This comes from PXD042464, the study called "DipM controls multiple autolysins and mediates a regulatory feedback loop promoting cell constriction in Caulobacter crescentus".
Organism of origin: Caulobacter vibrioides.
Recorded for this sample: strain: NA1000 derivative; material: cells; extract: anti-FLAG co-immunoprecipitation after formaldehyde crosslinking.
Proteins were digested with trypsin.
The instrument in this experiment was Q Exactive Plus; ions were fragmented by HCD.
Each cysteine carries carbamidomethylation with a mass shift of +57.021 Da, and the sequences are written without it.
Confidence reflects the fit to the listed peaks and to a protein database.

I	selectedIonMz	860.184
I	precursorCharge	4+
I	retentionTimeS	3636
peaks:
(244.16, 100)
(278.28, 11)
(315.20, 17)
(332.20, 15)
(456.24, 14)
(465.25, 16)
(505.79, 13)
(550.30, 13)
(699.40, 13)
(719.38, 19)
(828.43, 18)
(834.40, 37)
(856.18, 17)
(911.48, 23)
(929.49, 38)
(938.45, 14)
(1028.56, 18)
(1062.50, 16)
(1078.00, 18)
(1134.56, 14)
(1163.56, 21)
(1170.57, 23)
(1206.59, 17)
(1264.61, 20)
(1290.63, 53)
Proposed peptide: AAVKETVETVAALEKYEHGFTTDIDQEFAPK
Confidence in the match: strong
Modifications: none; Molecular formula: C154H237N37O52; Calculated mass: 3436.7038 Da; Matched intensity: 74%; Cleavages seen: 14 of 30; Taxon: Caulobacter vibrioides; Neutral mass: 3436.707 Da; Order taken from the database: A1-V7, E14-F20, D23-I24, Q26-F28, P30-K31
Fragment matches: y2+ (244.16) | y3+ (315.20) | y6+ (719.38) | y7+ (834.40) | y9+ (1062.50) | y10+ (1163.56) | y11+ (1264.61) | y18++ (1078.00) | y19++ (1134.56) | b7+ (699.40) | b8+ (828.43) | b9+ (929.49) | b9++ (465.25) | b10+ (1028.56) | b11++ (550.30) | b9-H2O+ (911.48) | b9-H2O++ (456.24) | b10-H2O++ (505.79)